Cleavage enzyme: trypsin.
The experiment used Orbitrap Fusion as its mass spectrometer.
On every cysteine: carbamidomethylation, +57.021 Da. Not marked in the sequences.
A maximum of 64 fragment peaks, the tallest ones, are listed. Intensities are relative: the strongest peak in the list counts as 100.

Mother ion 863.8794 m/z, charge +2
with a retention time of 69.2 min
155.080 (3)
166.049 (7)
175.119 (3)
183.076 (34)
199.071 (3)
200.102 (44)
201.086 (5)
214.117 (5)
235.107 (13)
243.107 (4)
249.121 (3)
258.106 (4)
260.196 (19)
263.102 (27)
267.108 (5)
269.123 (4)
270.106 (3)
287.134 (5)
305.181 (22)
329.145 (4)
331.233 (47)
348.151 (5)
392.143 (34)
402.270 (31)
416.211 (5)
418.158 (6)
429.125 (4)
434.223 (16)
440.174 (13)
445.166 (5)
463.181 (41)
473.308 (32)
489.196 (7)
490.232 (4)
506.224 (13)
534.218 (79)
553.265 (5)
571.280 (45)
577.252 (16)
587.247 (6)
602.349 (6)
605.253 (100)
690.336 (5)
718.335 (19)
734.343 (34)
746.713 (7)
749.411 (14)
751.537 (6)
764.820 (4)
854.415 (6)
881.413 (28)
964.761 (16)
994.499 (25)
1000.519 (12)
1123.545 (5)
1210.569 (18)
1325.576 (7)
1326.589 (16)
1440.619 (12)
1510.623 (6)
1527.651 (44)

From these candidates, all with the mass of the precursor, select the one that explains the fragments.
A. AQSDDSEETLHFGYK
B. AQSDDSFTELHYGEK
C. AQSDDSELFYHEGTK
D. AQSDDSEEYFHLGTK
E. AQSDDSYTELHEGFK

The answer is C, AQSDDSELFYHEGTK.

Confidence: 0.99
Explained peaks: {"183.08": "b2-NH3", "200.10": "b2", "269.12": "b3-H2O", "270.11": "b3-NH3", "287.13": "b3", "305.18": "y3", "416.21": "y4-H2O", "434.22": "y4", "553.27": "y5-H2O", "571.28": "y5", "734.34": "y6", "881.41": "y7", "994.50": "y8", "1123.55": "y9", "1210.57": "y10", "1440.62": "y12", "1510.62": "y13-NH3", "1527.65": "y13"}